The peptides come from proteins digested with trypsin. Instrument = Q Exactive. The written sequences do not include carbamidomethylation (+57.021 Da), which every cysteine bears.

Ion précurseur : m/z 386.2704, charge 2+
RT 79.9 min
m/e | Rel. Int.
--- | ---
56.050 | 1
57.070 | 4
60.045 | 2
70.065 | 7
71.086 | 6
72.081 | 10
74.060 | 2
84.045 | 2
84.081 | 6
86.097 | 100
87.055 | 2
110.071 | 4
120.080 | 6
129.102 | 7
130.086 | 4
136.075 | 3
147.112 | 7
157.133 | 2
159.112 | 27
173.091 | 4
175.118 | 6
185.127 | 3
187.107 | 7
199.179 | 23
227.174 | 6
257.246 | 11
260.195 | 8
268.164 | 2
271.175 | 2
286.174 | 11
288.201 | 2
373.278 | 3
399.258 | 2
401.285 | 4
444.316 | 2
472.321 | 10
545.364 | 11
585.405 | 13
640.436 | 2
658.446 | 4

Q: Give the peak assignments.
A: [(147.112, "y1"), (260.195, "y2"), (373.278, "y3"), (444.316, "y4"), (545.364, "y5"), (658.446, "y6"), (227.174, "b2"), (399.258, "b4"), (129.102, "y1-H2O"), (130.086, "y1-NH3"), (640.436, "y6-H2O"), (199.179, "a2"), (157.133, "internal AL-CO"), (173.091, "internal TA"), (185.127, "internal AL"), (268.164, "internal LTA-H2O"), (286.174, "internal LTA"), (74.060, "Imm-T"), (84.081, "Imm-K-NH3"), (86.097, "Imm-L/I")]

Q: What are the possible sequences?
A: LLTALLK
Assignment confidence: very likely
Alternatives: none

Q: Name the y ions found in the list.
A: y1, y2, y3, y4, y5 and y6.

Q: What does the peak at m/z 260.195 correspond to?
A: The ion y2 gives the peak at m/z 260.195; it corresponds to the last 2 residues (LK), charge 1+.